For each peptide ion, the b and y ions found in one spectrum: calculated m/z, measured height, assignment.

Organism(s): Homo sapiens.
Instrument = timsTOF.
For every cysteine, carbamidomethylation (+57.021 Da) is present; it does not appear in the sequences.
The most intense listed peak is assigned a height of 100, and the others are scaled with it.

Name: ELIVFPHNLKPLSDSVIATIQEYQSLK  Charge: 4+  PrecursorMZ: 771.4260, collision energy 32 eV
243.134 41 b2+
260.197 26 y2+
347.229 23 y3+
356.218 9 b3+
448.230 30 y7++
455.286 23 b4+
475.287 35 y4+
504.772 25 y8++
555.295 37 y9++
590.814 51 y10++
596.348 23 b10++
602.355 34 b5+
638.351 51 y5+
644.874 49 b11++
647.356 31 y11++
740.406 48 y13++
767.393 100 y6+
841.436 13 y15++
845.962 42 b15++
895.452 77 y7+
895.496 67 b16++
897.978 39 y16++
946.504 35 y17++
952.038 30 b17++
987.557 16 b18++
1008.536 16 y8+
1038.080 89 b19++
1094.622 20 b20++
1109.584 30 y9+
1158.652 30 b21++
1180.621 27 y10+
1191.688 15 b10+
1223.173 22 b22++

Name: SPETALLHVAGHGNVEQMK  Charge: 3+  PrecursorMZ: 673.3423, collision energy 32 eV
278.153 39 y2+
314.135 34 b3+
415.182 28 b4+
471.727 100 y8++
486.219 19 b5+
599.304 59 b6+
634.323 25 y5+
653.820 41 y12++
710.362 23 y13++
712.388 64 b7+
748.366 39 y6+
766.904 35 y14++
802.422 65 y15++
805.387 80 y7+
852.946 38 y16++
870.937 60 b17++
917.467 99 y17++
936.457 16 b18++
999.468 22 y9+
1070.505 26 y10+
1169.573 48 y11+